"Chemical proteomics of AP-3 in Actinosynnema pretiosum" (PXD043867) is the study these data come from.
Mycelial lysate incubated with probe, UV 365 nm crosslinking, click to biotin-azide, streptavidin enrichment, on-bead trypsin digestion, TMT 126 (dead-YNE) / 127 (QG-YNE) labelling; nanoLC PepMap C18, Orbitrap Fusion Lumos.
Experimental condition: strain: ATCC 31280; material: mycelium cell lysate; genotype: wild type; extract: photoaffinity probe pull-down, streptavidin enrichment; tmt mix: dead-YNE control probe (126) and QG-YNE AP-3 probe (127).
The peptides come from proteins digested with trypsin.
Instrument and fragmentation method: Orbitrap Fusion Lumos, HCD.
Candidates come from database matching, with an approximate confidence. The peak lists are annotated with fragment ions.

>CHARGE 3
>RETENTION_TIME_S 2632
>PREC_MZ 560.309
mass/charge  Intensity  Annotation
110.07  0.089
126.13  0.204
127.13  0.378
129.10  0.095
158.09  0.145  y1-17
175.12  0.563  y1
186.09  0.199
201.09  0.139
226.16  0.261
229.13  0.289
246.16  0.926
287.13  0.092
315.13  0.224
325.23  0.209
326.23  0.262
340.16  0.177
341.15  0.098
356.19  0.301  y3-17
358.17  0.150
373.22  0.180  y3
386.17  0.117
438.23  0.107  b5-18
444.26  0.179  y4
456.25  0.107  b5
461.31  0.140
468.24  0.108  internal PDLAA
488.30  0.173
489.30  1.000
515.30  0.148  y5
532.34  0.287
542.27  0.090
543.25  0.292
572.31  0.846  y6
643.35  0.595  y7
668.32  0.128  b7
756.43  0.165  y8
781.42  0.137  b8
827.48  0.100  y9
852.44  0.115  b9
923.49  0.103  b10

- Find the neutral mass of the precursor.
  Evaluating 3 × (m/z − 1.00728) gives 1677.905 Da.

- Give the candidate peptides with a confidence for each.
  #1 APTSVPDLAALAGAAPTR (99%)

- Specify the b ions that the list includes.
  b5, b7, b8, b9 and b10.

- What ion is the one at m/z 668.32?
  The peak at m/z 668.32 is the ion b7, which here means the first 7 residues (APTSVPD), charge 1+.